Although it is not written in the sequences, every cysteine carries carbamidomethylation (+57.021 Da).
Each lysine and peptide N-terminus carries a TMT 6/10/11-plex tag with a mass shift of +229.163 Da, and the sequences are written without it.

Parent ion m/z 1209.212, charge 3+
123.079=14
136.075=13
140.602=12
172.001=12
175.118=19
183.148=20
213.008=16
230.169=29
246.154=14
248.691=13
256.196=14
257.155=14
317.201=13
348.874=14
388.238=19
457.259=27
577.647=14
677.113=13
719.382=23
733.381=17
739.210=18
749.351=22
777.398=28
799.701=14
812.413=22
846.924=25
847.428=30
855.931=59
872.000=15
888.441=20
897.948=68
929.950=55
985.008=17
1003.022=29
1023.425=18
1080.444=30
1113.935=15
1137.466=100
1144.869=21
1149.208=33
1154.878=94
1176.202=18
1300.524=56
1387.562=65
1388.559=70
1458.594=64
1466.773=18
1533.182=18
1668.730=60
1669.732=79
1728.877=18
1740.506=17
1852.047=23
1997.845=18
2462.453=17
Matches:
1. SAS[+79.9663]GREAGPGPSSLSASM[+15.9949]PIASYGGGGCGGGGSSTAR picked at isotope +2 - 0.30
2. SASGREAGPGPS[+79.9663]SLSASM[+15.9949]PIASYGGGGCGGGGSSTAR picked at isotope +2 - 0.25
3. SASGREAGPGPSS[+79.9663]LSASM[+15.9949]PIASYGGGGCGGGGSSTAR picked at isotope +2 - 0.25
4. other - 0.20
Same sequence; the site is what is uncertain.
Observed mass: 3624.614 Da (M+2 peak)
Marked peaks (first sequence): 136.075 immonium Y, 175.118 y1, 230.169 tag ion, 246.154 y2, 317.201 b1, 388.238 b2, 457.259 b3-H3PO4, 733.381 b14-H3PO4++, 749.351 y9, 812.413 b16-H3PO4++, 855.931 b17-H3PO4++, 1023.425 y12, 1080.444 y13, 1137.466 y14, 1300.524 y15, 1387.562 y16, 1388.559 y16 isotope, 1458.594 y17, 1668.730 y19, 1669.732 y19 isotope

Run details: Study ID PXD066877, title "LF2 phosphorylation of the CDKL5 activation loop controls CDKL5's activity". Taxonomy: Chlamydomonas reinhardtii. Experimental condition: method: TMT 6-plex, Q Exactive Plus. Proteolysis was carried out with trypsin. The peptide ions were fragmented by HCD.